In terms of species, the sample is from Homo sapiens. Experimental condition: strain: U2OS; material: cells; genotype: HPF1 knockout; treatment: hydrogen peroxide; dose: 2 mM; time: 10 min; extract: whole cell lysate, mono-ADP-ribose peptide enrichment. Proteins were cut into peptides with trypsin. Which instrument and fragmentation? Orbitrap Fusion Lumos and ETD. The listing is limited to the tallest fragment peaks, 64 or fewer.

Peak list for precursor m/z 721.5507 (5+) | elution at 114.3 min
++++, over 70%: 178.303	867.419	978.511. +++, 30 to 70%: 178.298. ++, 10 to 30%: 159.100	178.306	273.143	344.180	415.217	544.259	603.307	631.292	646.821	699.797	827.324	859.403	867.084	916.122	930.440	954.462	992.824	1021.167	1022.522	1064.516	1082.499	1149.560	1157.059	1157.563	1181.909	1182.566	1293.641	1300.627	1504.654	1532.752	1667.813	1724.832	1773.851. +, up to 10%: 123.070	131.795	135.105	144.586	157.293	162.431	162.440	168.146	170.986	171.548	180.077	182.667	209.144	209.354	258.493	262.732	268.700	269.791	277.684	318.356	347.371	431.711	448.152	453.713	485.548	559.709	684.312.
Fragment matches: z5+ at 544.259, c19++ 13C at 1157.563, z12++ at 646.821, z4+ at 415.217, z1+ at 159.100, c23+++ at 916.122, c9+ at 1022.522, z11++ at 603.307, c26+++ at 1021.167, z8+ at 859.403, z2+ at 273.143, c24+++ at 954.462, c19++ at 1157.059, z12+H+ at 1293.641, z6+ at 631.292, c30+++ at 1149.560, z3+ at 344.180, z9+ at 930.440
Putative IDs:
* QQYESVAAKNLQEAEEWYKSKFADLSEAANR [good, 90%]
Modified residues: none; Formula: C158H239N43O54; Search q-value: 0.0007; Species: Homo sapiens